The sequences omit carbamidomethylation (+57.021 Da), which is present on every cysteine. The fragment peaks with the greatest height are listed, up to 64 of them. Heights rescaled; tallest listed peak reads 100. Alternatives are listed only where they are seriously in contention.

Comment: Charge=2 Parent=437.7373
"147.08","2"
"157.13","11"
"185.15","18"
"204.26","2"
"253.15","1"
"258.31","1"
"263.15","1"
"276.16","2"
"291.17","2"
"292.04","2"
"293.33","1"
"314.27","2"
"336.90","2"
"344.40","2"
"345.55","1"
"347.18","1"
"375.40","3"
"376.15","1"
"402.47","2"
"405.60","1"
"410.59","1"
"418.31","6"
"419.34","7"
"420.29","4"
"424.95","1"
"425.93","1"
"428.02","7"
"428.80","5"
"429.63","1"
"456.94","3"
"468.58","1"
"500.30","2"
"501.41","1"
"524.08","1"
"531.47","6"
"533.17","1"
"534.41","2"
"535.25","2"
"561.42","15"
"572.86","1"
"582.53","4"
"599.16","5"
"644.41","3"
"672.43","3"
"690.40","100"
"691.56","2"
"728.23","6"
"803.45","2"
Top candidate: ALEWVQ[Deamidated]K - 99%
Modifications: deamidation on Q6
Chemical formula: C41H63N9O12
Calculated mass: 873.4596 Da
Mass error: +0.5 ppm
Order not fixed by the main ion series: none
Matched peaks:
ion	m/z
y1	147.08
y2	276.16
y3	375.40
y4	561.42
y5	690.40
y6	803.45
y6^2	402.47
b2	185.15
b3	314.27
b4	500.30
b5	599.16
b6	728.23
y5-H2O	672.43
a2	157.13
b4 isotope	501.41
y5 isotope	691.56

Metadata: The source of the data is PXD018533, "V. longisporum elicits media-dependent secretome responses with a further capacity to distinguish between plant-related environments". The sample was sourced from Verticillium longisporum. The study compares the secreted proteins (exoproteome) of the vascular plant pathogen Verticillium longisporum grown in different media, including non-plant media, pectin-rich simulated xylem medium and xylem sap extracted from Brassica napus. Pre-grown mycelium was shifted into each medium for four days, and supernatant proteins were analysed by gel-based label-free LC-MS/MS. Recorded for this sample: strain: Vl43; material: culture supernatant (exoproteome); medium: simulated xylem medium; time: 4 days in test medium after 4 days pre-culture. Proteolysis was carried out with trypsin. For these measurements the instrument was LTQ Orbitrap Velos and fragmentation was done by CID. Fragment tolerance: 0.5 m/z.